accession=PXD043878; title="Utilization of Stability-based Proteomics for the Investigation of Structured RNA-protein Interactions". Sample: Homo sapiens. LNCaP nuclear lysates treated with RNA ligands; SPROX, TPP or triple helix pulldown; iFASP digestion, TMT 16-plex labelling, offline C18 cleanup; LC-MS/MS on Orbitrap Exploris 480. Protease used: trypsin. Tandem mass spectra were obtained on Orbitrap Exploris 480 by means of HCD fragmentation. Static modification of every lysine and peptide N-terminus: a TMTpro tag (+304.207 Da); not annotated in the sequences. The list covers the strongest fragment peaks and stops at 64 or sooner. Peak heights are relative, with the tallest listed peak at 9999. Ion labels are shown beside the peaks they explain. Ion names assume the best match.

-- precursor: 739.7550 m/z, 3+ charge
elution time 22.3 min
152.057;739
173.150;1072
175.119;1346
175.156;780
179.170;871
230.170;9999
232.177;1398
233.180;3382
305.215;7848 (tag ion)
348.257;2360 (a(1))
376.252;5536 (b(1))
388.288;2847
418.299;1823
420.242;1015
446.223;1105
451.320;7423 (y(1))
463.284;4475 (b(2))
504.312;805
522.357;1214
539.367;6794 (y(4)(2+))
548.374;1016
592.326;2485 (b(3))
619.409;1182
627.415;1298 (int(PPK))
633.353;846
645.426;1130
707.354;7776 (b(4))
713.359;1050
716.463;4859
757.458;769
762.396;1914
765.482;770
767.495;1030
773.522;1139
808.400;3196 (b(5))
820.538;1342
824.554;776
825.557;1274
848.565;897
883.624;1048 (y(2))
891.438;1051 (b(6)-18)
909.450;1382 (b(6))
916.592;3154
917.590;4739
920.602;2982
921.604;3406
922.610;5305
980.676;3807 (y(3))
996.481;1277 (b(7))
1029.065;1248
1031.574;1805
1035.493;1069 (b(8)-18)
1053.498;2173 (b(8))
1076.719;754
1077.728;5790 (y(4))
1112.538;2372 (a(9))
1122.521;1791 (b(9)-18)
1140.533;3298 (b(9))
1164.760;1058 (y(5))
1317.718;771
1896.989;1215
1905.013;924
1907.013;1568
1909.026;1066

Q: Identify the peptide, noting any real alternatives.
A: ASEDTTSGSPPKK [99%]